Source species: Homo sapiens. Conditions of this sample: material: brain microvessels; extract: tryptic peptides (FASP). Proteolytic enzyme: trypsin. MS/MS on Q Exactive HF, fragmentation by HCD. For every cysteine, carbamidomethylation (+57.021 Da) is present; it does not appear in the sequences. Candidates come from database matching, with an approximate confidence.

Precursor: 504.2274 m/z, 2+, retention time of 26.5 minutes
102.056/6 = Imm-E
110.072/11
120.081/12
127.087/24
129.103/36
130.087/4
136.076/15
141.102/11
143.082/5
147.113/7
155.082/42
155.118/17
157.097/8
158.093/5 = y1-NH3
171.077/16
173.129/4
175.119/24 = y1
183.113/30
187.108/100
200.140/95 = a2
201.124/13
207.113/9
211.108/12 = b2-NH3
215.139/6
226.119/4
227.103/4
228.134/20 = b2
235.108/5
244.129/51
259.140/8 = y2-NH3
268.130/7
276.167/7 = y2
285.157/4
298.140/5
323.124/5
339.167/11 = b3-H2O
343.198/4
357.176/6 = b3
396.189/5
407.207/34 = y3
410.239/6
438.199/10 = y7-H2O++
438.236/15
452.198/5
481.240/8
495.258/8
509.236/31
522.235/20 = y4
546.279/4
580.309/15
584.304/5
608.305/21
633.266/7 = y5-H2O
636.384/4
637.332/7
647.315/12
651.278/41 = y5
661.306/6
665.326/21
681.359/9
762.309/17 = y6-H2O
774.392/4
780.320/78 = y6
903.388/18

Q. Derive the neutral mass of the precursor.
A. Evaluating 2 × (m/z − 1.00728) gives 1006.440 Da.

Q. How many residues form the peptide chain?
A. 8 residues in total.

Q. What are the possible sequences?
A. NLEEDMTR (99%)

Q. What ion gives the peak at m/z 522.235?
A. m/z 522.235 is due to y4, that is, the last 4 residues (DMTR), charge 1+.

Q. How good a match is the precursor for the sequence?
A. The computed m/z is 504.2268; the error is therefore +1.3 ppm.

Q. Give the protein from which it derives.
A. ATP-dependent translocase ABCB1 (ABCB1, P08183), residues 106 to 113.

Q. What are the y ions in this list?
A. y1, y2, y3, y4, y5 and y6.